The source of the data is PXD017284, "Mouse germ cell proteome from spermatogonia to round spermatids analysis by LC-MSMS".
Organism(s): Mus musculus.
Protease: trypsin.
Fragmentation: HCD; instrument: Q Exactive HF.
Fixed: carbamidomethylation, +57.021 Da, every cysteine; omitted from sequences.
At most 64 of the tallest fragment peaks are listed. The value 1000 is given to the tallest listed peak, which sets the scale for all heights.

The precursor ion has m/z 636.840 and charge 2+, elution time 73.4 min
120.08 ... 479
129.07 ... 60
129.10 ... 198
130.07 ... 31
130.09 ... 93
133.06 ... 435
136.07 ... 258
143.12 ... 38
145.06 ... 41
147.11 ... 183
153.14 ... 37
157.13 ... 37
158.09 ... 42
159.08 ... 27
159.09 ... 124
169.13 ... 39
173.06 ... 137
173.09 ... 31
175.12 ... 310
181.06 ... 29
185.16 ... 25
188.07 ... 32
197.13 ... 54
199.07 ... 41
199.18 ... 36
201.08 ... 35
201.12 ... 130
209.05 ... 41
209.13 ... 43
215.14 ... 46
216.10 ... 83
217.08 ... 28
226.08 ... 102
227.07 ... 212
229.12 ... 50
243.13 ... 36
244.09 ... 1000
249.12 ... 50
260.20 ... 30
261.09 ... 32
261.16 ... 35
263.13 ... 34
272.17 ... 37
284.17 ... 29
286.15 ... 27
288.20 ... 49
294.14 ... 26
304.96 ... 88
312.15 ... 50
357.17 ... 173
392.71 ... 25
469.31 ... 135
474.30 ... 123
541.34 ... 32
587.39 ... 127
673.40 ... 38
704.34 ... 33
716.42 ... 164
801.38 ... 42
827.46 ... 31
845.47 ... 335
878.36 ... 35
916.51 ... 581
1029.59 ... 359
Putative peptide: DQLAEELSVLR
How sure: almost certain, 99%
Formula: C54H93N15O20
Calculated monoisotopic mass: 1271.6721 Da
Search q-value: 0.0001
Taxon: Mus musculus
Neutral mass: 1271.665 Da
Order taken from the database: D1-Q2, S8-V9
Identified fragments: {"244.09": "b2", "916.51": "y8", "1029.59": "y9", "845.47": "y7", "175.12": "y1", "227.07": "b2-NH3", "357.17": "b3", "716.42": "y6", "201.12": "int. LS", "587.39": "y5", "474.30": "y4", "226.08": "b2-H2O", "216.10": "a2", "288.20": "y2", "215.14": "int. EL-CO", "158.09": "y1-NH3", "243.13": "int. EL", "201.08": "int. AE", "173.09": "int. AE-CO", "827.46": "y7-H2O"}